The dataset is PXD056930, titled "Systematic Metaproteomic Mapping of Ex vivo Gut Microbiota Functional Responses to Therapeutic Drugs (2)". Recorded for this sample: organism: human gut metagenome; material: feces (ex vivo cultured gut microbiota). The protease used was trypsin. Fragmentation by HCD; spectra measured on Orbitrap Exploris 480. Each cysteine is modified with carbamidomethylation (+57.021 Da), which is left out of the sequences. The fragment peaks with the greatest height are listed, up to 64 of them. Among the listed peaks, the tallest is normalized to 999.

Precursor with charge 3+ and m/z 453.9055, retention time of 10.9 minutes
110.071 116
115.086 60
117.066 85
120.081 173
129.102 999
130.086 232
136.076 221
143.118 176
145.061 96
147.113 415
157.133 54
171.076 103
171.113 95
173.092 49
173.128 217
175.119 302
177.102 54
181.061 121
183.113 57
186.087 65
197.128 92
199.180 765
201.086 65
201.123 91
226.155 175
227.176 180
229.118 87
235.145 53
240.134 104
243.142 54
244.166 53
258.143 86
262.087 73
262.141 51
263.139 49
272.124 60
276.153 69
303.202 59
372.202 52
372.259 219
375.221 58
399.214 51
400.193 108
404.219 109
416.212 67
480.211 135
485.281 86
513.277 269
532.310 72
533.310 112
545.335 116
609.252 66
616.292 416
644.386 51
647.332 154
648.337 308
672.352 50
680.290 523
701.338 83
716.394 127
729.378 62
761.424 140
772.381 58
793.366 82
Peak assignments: y1 147.11, y3 372.26, y7 716.39, b3 400.19, b4 513.28, b6 701.34, b7 772.38, y1-H2O 129.10, y1-NH3 130.09, y4-H2O++ 235.15, a3 372.20, a4 485.28
Plausible peptides:
- NRELMGATDPKK	very strong, 98%
PTMs: none | Molecular formula: C56H98N18O19S | Error: -2.2 ppm | Share of listed intensity explained: 29% | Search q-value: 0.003 | Neutral mass: 1358.695 Da
Probable co-eluting peptide: GSLDTQGVK (2+), giving b2 145.06, b3 258.14, y3 303.20, y5 532.31, y6 647.33